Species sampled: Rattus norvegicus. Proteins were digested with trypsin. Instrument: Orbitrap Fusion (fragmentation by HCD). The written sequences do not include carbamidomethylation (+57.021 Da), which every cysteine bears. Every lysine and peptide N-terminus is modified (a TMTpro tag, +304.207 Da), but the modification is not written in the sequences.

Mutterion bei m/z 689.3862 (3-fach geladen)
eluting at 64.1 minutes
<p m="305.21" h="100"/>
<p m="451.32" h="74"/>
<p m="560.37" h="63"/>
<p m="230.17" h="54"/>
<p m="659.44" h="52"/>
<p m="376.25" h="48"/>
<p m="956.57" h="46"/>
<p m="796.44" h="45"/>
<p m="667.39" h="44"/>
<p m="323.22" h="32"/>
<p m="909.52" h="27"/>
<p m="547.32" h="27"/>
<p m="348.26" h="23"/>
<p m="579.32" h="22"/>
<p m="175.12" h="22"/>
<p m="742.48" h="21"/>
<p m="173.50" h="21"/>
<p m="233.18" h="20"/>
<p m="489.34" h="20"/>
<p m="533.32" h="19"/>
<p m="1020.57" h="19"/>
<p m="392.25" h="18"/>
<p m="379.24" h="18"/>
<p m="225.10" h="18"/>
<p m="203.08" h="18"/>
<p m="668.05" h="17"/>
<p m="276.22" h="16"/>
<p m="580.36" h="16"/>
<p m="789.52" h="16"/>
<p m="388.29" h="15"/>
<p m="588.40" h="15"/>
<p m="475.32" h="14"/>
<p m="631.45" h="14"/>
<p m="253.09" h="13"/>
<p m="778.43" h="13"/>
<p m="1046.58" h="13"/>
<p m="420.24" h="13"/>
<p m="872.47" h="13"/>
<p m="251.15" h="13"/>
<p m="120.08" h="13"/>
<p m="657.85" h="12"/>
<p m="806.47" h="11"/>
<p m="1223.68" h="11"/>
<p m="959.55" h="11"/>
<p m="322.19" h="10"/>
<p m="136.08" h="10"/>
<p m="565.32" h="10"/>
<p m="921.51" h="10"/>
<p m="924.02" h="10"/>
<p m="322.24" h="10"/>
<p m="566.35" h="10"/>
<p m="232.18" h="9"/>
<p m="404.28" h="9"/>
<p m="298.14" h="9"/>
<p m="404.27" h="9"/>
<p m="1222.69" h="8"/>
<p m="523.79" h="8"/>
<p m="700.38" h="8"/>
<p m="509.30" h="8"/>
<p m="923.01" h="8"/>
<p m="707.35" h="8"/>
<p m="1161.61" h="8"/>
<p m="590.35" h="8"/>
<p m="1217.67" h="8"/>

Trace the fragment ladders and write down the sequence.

Precursor m/z = 689.3862, charge = 3+, neutral mass = 2065.137 Da.

The y ions, taken from the C-terminus, build up from water plus a proton (19.018):
y1 451.32: +432.30 = K(+304.21)
y2 580.36: +129.04 = E
y3 667.39: +87.03 = S
y4 796.44: +129.05 = E
y5 909.52: +113.08 = L/I
y6 1046.58: +137.06 = H
y7 1161.61: +115.03 = D
What is left from the last y ion to MH+: 904.53 = a gap, left open

Here is the b series, read from the N-terminus and starting from a proton (1.007):
b1 376.25: +375.24 = A with the terminal +304.21
b2 489.34: +113.09 = L/I
b3 560.37: +71.03 = A
b4 659.44: +99.07 = V
b5 806.47: +147.03 = M(+15.99)
b7 1020.57: +214.10 = a gap that may be D + V (this step gives no order)

Given the precursor mass, the b ion at 806.47 and the y ion at 1161.61 break bonds that are 99.07 apart: V

The peptide matched here is ALAVM[Oxidation]VDHLESEK; its mass is calculated as 2065.137 Da. The ladders do not distinguish L from I.

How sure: 99%
Marked peaks: 305.21 whole tag, 451.32 y1, 560.37 b3, 659.44 b4, 376.25 b1, 956.57 b7-CH4SO, 796.44 y4, 667.39 y3, 909.52 y5, 348.26 a1, 579.32 b8^2, 742.48 b5-CH4SO, 489.34 b2, 1020.57 b7, 668.05 parent-CH4SO^3, 580.36 y2, 631.45 a4, 778.43 y4-H2O, 1046.58 y6, 806.47 b5, 523.79 y6^2, 700.38 b10^2, 1161.61 y7